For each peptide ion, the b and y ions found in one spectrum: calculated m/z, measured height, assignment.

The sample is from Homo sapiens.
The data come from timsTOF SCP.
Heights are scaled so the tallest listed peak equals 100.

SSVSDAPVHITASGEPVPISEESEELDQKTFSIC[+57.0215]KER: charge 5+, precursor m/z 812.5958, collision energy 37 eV
274.14 42 b3
304.16 31 y2
361.17 24 b4
470.24 45 y7^2
476.20 100 b5
547.24 55 b6
547.78 29 b11^2
583.30 46 b12^2
584.81 18 y9^2
592.29 48 y4
644.29 16 b7
648.84 50 y10^2
705.37 46 y5
706.35 8 y11^2
719.84 66 b15^2
768.37 39 b16^2
792.40 59 y6
827.42 35 y13^2
891.94 49 y14^2
935.45 39 y15^2
1040.52 48 y8
1108.01 43 y18^2
1164.55 22 y19^2
1165.58 42 b12
1168.61 22 y9
1296.67 32 y10

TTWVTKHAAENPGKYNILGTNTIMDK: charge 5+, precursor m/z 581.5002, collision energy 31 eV
203.10 47 b2
262.14 68 y2
393.18 74 y3
488.25 100 b4
506.26 60 y4
563.29 52 b10^2
589.30 75 b5
607.31 67 y5
620.31 24 b11^2
668.84 52 b12^2
691.85 25 y12^2
697.35 78 b13^2
721.35 60 y6
755.90 10 y13^2
879.42 44 y8
956.49 13 b17^2
1239.61 30 b11

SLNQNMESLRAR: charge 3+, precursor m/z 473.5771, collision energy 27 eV
246.16 14 y2
258.17 30 y4^2
301.69 22 y5^2
315.17 14 b3
366.21 15 y6^2
402.26 24 y3
431.73 53 y7^2
488.75 34 y8^2
515.34 7 y4
552.78 30 y9^2
602.37 27 y5
609.80 100 y10^2
666.35 25 y11^2
862.46 11 y7
976.50 16 y8

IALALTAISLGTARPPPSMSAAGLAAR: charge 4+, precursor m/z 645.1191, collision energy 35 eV
244.15 39 y5^2
246.16 34 y2
298.21 48 b3
317.19 31 y3
369.25 100 b4
430.28 29 y4
482.33 31 b5
487.30 63 y5
558.34 38 y6
564.80 49 y12^2
583.38 49 b6
613.32 24 y13^2
629.37 29 y7
654.42 32 b7
716.40 56 y8
726.89 49 y15^2
777.41 49 y16^2
805.93 40 y17^2
847.45 44 y9
854.53 31 b9
862.47 46 y18^2
905.98 26 y19^2
1031.53 12 y11
1225.64 6 y13

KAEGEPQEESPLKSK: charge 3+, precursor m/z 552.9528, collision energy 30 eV
200.14 42 b2
286.69 47 y5^2
329.18 47 b3
330.21 24 y6^2
362.24 57 y3
386.20 29 b4
435.20 63 b8^2
475.32 66 y4
515.25 70 b5
543.24 58 b10^2
571.81 78 y10^2
572.38 80 y5
612.30 100 b6
659.41 68 y6
740.36 36 b7
755.87 20 b14^2
764.88 41 y14^2
788.45 41 y7
869.40 42 b8
917.49 13 y8
998.44 10 b9
1045.55 27 y9

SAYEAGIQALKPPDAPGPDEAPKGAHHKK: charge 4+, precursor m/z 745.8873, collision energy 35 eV
275.17 47 y4^2
275.21 65 y2
322.14 91 b3
412.27 47 y3
451.18 70 b4
451.77 91 y8^2
487.29 91 y9^2
522.22 61 b5
549.33 66 y4
551.81 99 y10^2
579.24 62 b6
657.85 52 y12^2
677.38 20 y6
686.36 62 y13^2
692.33 51 b7
734.89 96 y14^2
820.38 35 b8
891.42 77 b9
902.53 69 y8
924.97 100 y18^2
989.02 52 y19^2

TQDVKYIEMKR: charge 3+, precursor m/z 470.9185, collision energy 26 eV
230.11 34 b2
286.66 76 b5^2
303.21 97 y2
338.69 55 y5^2
345.14 83 b3
434.25 66 y3
444.21 31 b4
484.27 72 y7^2
489.25 85 b8^2
533.81 100 y8^2
563.30 62 y4
572.30 63 b5
591.32 56 y9^2
676.38 22 y5
735.37 32 b6
839.44 43 y6
967.54 36 y7
1066.61 16 y8

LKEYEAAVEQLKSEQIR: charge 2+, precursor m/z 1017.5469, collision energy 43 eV
545.30 48 y4
632.34 100 y5
663.33 18 b5
760.43 44 y6
873.52 62 y7
1001.57 54 y8
1130.62 82 y9

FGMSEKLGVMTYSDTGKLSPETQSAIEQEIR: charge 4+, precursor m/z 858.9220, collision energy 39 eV
288.20 80 y2
336.14 43 b3
337.68 23 y5^2
394.22 100 y6^2
417.25 56 y3
423.17 35 b4
429.74 44 y7^2
540.76 87 b10^2
545.30 94 y4
652.33 43 y11^2
672.82 80 b12^2
674.35 72 y5
680.31 52 b6
700.85 38 y12^2
716.34 36 b13^2
744.37 21 y13^2
787.43 70 y6
793.39 47 b7
850.41 22 b8
858.47 64 y7
945.50 88 y8
949.48 29 b9
1045.02 19 y19^2
1073.56 19 y9
1180.56 66 b22^2

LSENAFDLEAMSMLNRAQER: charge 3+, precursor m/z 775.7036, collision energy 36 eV
201.12 42 b2
304.16 42 y2
330.17 67 b3
330.18 15 y5^2
387.20 54 y6^2
444.21 58 b4
503.26 56 y4
509.27 56 y8^2
515.25 58 b5
552.78 47 y9^2
618.30 49 y10^2
653.82 47 y11^2
659.36 43 y5
662.31 28 b6
718.34 62 y12^2
773.40 100 y6
774.88 44 y13^2
777.34 37 b7
832.40 98 y14^2
905.93 65 y15^2
941.45 17 y16^2
947.45 35 b17^2
998.47 39 y17^2
1019.47 15 b9
1062.99 69 y18^2
1106.51 18 y19^2

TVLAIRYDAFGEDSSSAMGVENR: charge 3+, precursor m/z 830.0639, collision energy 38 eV
201.12 33 b2
314.21 32 b3
385.24 27 b4
418.20 100 y3
517.27 43 y4
574.29 32 y5
668.85 37 b12^2
705.33 34 y6
743.32 38 y14^2
769.88 42 b14^2
776.37 25 y7
778.84 45 y15^2
817.49 22 b7
863.40 42 y8
917.88 7 y17^2
932.52 34 b8
950.44 6 y9
986.46 23 b19^2
1003.56 7 b9
1152.49 23 y11
1207.65 26 b11